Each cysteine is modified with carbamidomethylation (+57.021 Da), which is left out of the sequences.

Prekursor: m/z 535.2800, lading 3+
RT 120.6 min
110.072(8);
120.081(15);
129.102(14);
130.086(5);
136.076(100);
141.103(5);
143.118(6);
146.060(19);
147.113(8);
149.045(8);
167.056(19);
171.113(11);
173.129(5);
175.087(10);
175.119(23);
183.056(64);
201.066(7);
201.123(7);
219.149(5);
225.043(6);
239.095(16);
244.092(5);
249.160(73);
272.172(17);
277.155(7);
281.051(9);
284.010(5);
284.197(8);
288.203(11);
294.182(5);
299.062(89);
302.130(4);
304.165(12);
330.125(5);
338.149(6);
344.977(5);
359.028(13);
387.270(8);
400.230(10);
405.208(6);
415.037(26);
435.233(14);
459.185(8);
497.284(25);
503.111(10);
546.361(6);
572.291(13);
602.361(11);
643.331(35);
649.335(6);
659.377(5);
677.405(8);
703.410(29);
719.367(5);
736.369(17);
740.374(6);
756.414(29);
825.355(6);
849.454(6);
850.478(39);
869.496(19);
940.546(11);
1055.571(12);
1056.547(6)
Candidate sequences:
  YIGSQDALIAHYPR, 99%
Modifications: none
Chemical formula: C73H110N20O21
Calculated mass: 1602.8154 Da
Precursor mass error: +1.7 ppm
Share of listed intensity explained: 36%
Bond coverage: 10 of 13
From protein: Splicing factor 3B subunit 1 (SF3B1, O75533)
Residues: 1273-1286
Taxon: Homo sapiens
Measured neutral mass: 1602.818 Da
Peak identities: 110.072 = imm(H); 136.076 = imm(Y); 175.119 = y1; 249.160 = a2; 272.172 = y2; 277.155 = b2; 435.233 = y3; 572.291 = y4; 643.331 = y5; 756.414 = y6; 869.496 = y7; 940.546 = y8; 1055.571 = y9

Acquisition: The sample under study is from Homo sapiens. Fragmentation was done with HCD.